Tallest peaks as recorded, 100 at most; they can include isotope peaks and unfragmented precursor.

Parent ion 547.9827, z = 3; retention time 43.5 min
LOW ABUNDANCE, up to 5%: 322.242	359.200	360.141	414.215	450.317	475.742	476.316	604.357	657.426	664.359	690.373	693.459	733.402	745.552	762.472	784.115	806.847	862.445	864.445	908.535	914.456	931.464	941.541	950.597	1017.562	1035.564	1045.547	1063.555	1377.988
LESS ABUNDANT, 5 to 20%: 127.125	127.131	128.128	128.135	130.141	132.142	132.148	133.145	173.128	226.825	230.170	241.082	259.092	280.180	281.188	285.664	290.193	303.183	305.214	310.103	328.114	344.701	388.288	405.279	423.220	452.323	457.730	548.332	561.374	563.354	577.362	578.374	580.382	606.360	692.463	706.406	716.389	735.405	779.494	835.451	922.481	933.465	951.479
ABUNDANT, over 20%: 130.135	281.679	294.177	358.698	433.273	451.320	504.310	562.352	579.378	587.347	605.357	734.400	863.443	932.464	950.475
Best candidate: (+304.21)-QATEESIQK(+304.21)
Probability correct: 99%
Modifications: a TMTpro tag on the N-terminus and a TMTpro tag on K9
Formula: C58[13C]14H122N14[15N]4O24
Mass error: +2.0 ppm
Share of listed intensity explained: 80%
Bond coverage: 8 of 8
Source protein: Biosynthetic arginine decarboxylase (speA, Q6MQU4)
Taxon: Bdellovibrio bacteriovorus
Precursor neutral mass: 1640.926 Da
Order taken from the database: none
Fragment assignments: 579.378 y2, 451.320 y1, 932.464 b6-H2O, 734.400 b4, 605.357 b3, 562.352 y2-NH3, 504.310 b2, 433.273 b1, 950.475 b6, 863.443 b5, 130.135 reporter ion, 281.679 y2-NH3²⁺, 587.347 b3-H2O, 132.148 reporter ion, 130.141 reporter ion, 133.145 reporter ion, 132.142 reporter ion, 127.131 reporter ion, 305.214 cleaved tag, 692.463 y3, 933.465 b6-H2O M+1, 128.135 reporter ion, 127.125 reporter ion, 128.128 reporter ion, 779.494 y4, 580.382 y2 M+1, 290.193 y2²⁺, 735.405 b4 M+1, 922.481 a6, 706.406 a4, 259.092 EE internal, 716.389 b4-H2O, 951.479 b6 M+1, 241.082 EE-H2O internal, 835.451 a5, 606.360 b3 M+1, 452.323 y1 M+1, 405.279 a1, 563.354 y2-NH3 M+1, 577.362 a3, 864.445 b5 M+1, 476.316 a2, 1045.547 b7-H2O, 360.141 TEE internal, 908.535 y5, 1063.555 b7, 762.472 y4-NH3, 1035.564 a7

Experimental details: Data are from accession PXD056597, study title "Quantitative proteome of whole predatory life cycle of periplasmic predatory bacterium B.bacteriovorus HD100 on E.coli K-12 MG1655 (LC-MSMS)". Sample source (organism): Bdellovibrio bacteriovorus HD100. Recorded for this sample: strain: HD100 and K-12 MG1655; material: cell pellet; genotype: wild type; medium: Ca/HEPES buffer. Digestion protease: trypsin. The instrument used was Orbitrap Fusion Lumos.